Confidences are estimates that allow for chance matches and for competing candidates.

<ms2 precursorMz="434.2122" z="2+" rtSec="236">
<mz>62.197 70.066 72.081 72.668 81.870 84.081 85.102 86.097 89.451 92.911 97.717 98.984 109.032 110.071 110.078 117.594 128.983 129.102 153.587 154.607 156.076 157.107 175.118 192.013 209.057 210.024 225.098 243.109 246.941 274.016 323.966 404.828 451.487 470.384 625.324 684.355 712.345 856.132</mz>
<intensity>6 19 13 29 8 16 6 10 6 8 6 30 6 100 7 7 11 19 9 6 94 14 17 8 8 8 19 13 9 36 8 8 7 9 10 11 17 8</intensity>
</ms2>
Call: RPWGQSH, good, 90%
Formula: C38H54N14O10
Share of listed intensity explained: 45%
Bonds covered: 2 of 6
Order not shown by the fragments: R1-Q5
Annotation: Imm-H at 110.071; y1 at 156.076; Imm-P at 70.066; y2-H2O at 225.098; b6 at 712.345; y2 at 243.109; a6 at 684.355; b5 at 625.324

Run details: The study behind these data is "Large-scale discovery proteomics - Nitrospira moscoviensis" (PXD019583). The sample material stems from Nitrospira moscoviensis. Sample details: run type: fraction series; strain: M-1; genome: NZ_CP011801.1; material: cells; medium: NOB mineral salts medium with nitrite; setting: membrane bioreactor, steady state; extract: soluble protein fraction, high pH reversed-phase fractionated; fraction: high pH fraction 4. Cleaved with trypsin. Note that the instrument was Q Exactive.